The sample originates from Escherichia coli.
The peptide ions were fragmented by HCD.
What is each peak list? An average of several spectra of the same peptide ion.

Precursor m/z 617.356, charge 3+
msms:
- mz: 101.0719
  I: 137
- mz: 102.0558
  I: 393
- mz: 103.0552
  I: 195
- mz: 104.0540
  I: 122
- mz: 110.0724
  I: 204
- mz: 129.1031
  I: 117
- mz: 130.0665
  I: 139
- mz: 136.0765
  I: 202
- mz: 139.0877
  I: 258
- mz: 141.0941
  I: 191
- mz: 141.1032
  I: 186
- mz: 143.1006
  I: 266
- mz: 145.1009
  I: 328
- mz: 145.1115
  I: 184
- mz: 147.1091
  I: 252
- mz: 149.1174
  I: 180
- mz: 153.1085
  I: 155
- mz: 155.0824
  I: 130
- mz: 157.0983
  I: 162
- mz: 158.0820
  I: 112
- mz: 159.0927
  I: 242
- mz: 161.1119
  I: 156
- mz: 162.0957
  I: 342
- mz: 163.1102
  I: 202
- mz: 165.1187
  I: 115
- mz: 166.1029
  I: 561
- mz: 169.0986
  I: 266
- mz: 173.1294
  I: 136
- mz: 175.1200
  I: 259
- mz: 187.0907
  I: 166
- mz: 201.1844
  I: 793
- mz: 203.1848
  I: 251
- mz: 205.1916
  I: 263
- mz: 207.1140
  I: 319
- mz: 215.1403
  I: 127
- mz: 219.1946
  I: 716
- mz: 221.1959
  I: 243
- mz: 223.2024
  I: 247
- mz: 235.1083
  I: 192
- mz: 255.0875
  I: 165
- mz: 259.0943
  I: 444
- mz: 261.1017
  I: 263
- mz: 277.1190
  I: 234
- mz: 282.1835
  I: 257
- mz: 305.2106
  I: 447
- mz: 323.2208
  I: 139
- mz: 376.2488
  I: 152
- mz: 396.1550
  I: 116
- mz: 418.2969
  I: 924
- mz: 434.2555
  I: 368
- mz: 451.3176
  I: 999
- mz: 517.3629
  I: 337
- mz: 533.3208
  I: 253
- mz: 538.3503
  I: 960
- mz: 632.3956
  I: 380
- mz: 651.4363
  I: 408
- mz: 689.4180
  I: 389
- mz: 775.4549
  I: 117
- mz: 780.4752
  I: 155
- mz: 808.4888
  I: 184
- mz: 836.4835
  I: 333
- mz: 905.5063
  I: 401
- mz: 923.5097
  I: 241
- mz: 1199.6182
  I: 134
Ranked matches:
1. (+304.21)-IVDGFSFELSK(+304.21) [99%]
PTMs: an iTRAQ 8-plex tag on the N-terminus and an iTRAQ 8-plex tag on K11; Chemical formula: C72[13C]14H136N18[15N]2O24; Protein match: Catalase HPII (katE, P21179); Position in protein: 523-533; Species: Escherichia coli
Peaks accounted for:
| m/z | ion |
|---|---|
| 451.3176 | y(1) |
| 538.3503 | y(2) |
| 418.2969 | b(1) |
| 305.2106 | intact tag |
| 651.4363 | y(3) |
| 905.5063 | b(6)-H2O |
| 102.0558 | imm. E |
| 689.4180 | b(4) |
| 632.3956 | b(3) |
| 517.3629 | b(2) |
| 836.4835 | b(5) |
| 923.5097 | b(6) |
| 808.4888 | a(5) |
| 780.4752 | y(4) |
| 1199.6182 | b(8) |